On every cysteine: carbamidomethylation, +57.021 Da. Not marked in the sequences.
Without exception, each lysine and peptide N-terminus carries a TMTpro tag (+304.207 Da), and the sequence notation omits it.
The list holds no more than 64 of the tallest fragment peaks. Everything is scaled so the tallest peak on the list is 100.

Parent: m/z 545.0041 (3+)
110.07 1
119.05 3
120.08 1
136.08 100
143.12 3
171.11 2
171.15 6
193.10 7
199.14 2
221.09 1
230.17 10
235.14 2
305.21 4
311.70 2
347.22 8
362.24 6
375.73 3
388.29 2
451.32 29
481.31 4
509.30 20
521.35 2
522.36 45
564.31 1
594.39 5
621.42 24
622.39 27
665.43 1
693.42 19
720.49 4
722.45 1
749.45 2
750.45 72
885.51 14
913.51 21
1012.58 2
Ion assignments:
451.32  y1 +K
522.36  y2 +A
621.42  y3 +V
720.49  y4 +V
362.24  b1 +G
509.30  b2 +F
622.39  b3 +L
693.42  b4 +A
750.45  b5 +G
913.51  b6 +Y
1012.58  b7 +V
481.31  a2
594.39  a3
665.43  a4
722.45  a5
885.51  a6
143.12  VA-CO internal
171.11  VA internal
171.15  VV-CO internal
193.10  GY-CO internal
199.14  VV internal
221.09  GY internal
120.08  Imm-F
136.08  Imm-Y
305.21  tag ion
Putative IDs: {"GFLAGYVVAK": "secure, 99%"}
Modified residues: only the fixed ones | Formula: C66[13C]14H127N13[15N]4O18 | Precursor mass error: +0.5 ppm | Explained intensity: 92% | Measured neutral mass: 1631.990 Da | Residues the ladder does not order: none

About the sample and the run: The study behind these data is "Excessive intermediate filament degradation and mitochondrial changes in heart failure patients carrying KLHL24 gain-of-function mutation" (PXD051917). The specimen is from Homo sapiens. Protease: trypsin. MS/MS on Orbitrap Exploris 480, fragmentation by HCD.